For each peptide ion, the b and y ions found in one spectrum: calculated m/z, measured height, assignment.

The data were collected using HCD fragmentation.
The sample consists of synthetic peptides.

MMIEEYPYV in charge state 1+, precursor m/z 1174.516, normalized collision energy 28
1) 263.088(31) b(2)
2) 281.150(18) y(2)
3) 376.172(19) b(3)
4) 378.202(100) y(3)
5) 505.215(24) b(4)
6) 541.266(60) y(4)
7) 634.258(63) b(5)
8) 797.321(20) b(6)

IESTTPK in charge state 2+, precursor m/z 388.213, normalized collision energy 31
1) 147.113(13) y(1)
2) 243.134(17) b(2)
3) 244.166(100) y(2)
4) 345.213(10) y(3)
5) 533.293(62) y(5)
6) 662.336(60) y(6)

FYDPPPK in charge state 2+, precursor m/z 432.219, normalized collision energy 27
1) 147.113(3) y(1)
2) 219.639(1) y(4) 2+
3) 244.166(6) y(2)
4) 311.139(7) b(2)
5) 341.218(15) y(3)
6) 358.684(1) y(6) 2+
7) 426.166(9) b(3)
8) 438.271(100) y(4)
9) 523.219(1) b(4)
10) 553.298(4) y(5)
11) 620.271(1) b(5)
12) 716.361(5) y(6)

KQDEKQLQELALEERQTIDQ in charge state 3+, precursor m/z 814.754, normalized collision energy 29
1) 147.076(91) y(1)
2) 257.161(10) b(2)
3) 262.103(41) y(2)
4) 372.188(25) b(3)
5) 379.196(7) b(6) 2+
6) 435.738(9) b(7) 2+
7) 499.767(14) b(8) 2+
8) 501.230(31) b(4)
9) 564.288(47) b(9) 2+
10) 620.830(50) b(10) 2+
11) 629.325(23) b(5)
12) 656.349(100) b(11) 2+
13) 712.891(20) b(12) 2+
14) 757.384(32) b(6)
15) 760.395(48) y(6)
16) 777.412(22) b(13) 2+
17) 870.468(30) b(7)
18) 889.437(42) y(7)
19) 919.984(14) b(15) 2+
20) 984.013(23) b(16) 2+
21) 998.527(14) b(8)
22) 1018.480(62) y(8)
23) 1034.537(64) b(17) 2+
24) 1091.079(60) b(18) 2+
25) 1127.569(16) b(9)
26) 1131.564(62) y(9)
27) 1148.593(64) b(19) 2+
28) 1202.601(61) y(10)
29) 1311.690(9) b(11)
30) 1315.685(13) y(11)

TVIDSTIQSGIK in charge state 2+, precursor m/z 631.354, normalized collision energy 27
1) 147.113(4) y(1)
2) 201.123(54) b(2)
3) 260.197(1) y(2)
4) 314.207(6) b(3)
5) 317.218(2) y(3)
6) 404.250(6) y(4)
7) 429.234(3) b(4)
8) 516.266(1) b(5)
9) 531.295(8) y(10) 2+
10) 532.309(8) y(5)
11) 580.830(1) y(11) 2+
12) 617.314(1) b(6)
13) 645.393(9) y(6)
14) 746.441(10) y(7)
15) 833.473(29) y(8)
16) 948.500(62) y(9)
17) 1002.510(2) b(10)
18) 1061.584(100) y(10)
19) 1160.652(1) y(11)